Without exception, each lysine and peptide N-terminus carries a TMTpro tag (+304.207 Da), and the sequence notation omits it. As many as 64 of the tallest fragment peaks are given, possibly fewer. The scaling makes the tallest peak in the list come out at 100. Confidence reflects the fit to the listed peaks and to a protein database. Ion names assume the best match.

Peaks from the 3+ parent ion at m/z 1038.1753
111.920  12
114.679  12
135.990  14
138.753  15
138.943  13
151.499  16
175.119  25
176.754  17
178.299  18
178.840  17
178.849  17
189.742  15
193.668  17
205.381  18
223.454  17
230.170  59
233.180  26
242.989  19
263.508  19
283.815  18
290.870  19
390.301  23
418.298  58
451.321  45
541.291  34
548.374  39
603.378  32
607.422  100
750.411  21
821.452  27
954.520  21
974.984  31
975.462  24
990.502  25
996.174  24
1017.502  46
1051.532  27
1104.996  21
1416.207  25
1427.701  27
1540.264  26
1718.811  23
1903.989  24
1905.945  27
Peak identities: 175.119 is y1, 390.301 is a1, 418.298 is b1, 541.291 is y6++, 603.378 is b3, 607.422 is y2, 750.411 is b4, 821.452 is b5, 1718.811 is y11
Candidate sequences: {"INAM(+15.99)AAM(+15.99)QNLYETEDEETDKR": "highly likely"}
Elemental formula: C117[13C]14H212N30[15N]4O48S2
Explained intensity: 30%
Backbone bonds with an ion: 8 of 20
Source protein: Disheveled-associated activator of morphogenesis 2 (Daam2, Q80U19)
Taxon: Mus musculus
Observed mass: 3111.504 Da

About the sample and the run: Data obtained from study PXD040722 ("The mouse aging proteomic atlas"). The specimen is from Mus musculus. Recorded for this sample: strain: C57BL/6J; genotype: wild type; mixed in run: ages 6, 15, 24 and 30 months. The peptides result from digestion with trypsin. MS used: Orbitrap Fusion Lumos.